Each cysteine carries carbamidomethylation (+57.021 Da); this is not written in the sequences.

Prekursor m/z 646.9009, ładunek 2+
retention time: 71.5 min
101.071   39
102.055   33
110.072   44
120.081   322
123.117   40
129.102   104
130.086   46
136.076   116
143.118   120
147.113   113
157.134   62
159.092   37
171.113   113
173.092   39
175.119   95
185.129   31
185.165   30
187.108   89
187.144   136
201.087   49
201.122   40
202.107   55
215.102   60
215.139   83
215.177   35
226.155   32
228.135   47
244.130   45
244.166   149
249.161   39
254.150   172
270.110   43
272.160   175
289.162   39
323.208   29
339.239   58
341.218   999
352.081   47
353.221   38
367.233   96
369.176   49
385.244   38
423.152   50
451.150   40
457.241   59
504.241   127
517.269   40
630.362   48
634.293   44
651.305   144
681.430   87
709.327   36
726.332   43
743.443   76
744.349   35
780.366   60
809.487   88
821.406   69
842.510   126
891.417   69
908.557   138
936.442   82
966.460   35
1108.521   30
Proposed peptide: GLTIVQGLGIPPK
Probability: 0.99
PTMs: none; Elemental formula: C60H105N15O16; Cleavages seen: 8 of 12; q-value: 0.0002; Organism: Ectocarpus siliculosus; Residues the ladder does not order: G1-L2, G7-I10
Assigned peaks: 101.071: Imm-Q; 129.102: y1-H2O; 130.086: y1-NH3; 143.118: a2; 147.113: y1; 171.113: b2; 187.144: internal-LT-CO; 215.139: internal-LT; 226.155: y2-H2O; 228.135: internal-VQ; 244.166: y2; 254.150: b3-H2O; 272.160: b3; 323.208: y3-H2O; 341.218: y3; 367.233: b4-H2O; 385.244: b4; 681.430: y7; 809.487: y8; 908.557: y9

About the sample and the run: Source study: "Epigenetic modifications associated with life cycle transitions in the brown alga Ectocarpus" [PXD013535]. Sampled organism(s): Ectocarpus siliculosus. Experimental condition: strain: Ec32; material: histones from isolated nuclei; extract: acid-extracted histones, SDS-PAGE gel band, protease digest. Peptides were generated by digestion with trypsin. Instrument: Q Exactive HF-X, HCD.